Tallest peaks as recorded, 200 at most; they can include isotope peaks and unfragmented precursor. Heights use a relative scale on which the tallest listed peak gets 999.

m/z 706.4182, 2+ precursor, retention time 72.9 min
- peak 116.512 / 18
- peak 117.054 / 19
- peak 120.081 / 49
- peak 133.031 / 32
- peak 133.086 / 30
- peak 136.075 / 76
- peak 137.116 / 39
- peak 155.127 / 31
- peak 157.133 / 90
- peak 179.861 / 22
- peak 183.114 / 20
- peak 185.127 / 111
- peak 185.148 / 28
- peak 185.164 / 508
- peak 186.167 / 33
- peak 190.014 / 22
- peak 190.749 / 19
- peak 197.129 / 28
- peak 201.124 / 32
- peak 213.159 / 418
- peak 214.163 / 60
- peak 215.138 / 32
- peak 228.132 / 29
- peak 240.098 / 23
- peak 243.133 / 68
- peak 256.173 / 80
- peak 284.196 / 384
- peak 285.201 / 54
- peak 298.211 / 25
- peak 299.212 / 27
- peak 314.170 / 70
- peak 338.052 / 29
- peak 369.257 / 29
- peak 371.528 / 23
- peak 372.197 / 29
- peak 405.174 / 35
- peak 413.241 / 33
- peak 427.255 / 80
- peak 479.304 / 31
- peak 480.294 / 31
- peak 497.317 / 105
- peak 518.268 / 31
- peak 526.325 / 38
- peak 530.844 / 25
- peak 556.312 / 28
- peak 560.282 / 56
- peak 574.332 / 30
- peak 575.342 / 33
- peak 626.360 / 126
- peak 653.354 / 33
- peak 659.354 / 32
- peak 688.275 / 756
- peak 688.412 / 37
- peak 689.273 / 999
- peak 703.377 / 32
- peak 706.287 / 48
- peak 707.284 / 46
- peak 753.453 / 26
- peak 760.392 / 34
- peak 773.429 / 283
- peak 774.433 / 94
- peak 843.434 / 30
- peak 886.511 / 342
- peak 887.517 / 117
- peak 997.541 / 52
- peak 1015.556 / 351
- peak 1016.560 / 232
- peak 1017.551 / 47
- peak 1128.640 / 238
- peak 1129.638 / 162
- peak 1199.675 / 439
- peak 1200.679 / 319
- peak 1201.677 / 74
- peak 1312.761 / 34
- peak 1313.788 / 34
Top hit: VLALELFEQITK[+8.0142] (confidence 0.99)
Elemental formula: C60[13C]6H110N12[15N]2O19; Matched intensity: 65%; Bonds covered: 11 of 11; Species: Homo sapiens; Precursor neutral mass: 1410.822 Da; Order not fixed by the main ion series: none
Peak annotations:
mz,ion
155.13,y1 +K[+8.0142]
256.17,y2 +T
369.26,y3 +I
497.32,y4 +Q
626.36,y5 +E
773.43,y6 +F
886.51,y7 +L
1015.56,y8 +E
1128.64,y9 +L
1199.68,y10 +A
1312.76,y11 +L
213.16,b2 +VL
284.20,b3 +A
526.33,b5 +LE
137.12,y1-H2O
479.30,y4-H2O
480.29,y4-NH3
997.54,y8-H2O
556.31,y9-NH3++
185.16,a2
157.13,internal LA-CO
185.13,internal LA
197.13,internal IT-H2O
215.14,internal IT
243.13,internal LE
298.21,internal LAL
314.17,internal ALE
405.17,internal FEQ
427.26,internal LALE
120.08,imm F
186.17,a2 iso1
214.16,b2 iso1
285.20,b3 iso1
774.43,y6 iso1
887.52,y7 iso1
1016.56,y8 iso1
1129.64,y9 iso1
1200.68,y10 iso1
1201.68,y10 iso2

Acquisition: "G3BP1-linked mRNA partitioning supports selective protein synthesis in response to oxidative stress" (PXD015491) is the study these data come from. Sample: Homo sapiens. Proteolysis: trypsin. Which instrument and fragmentation? Orbitrap Fusion Lumos and HCD.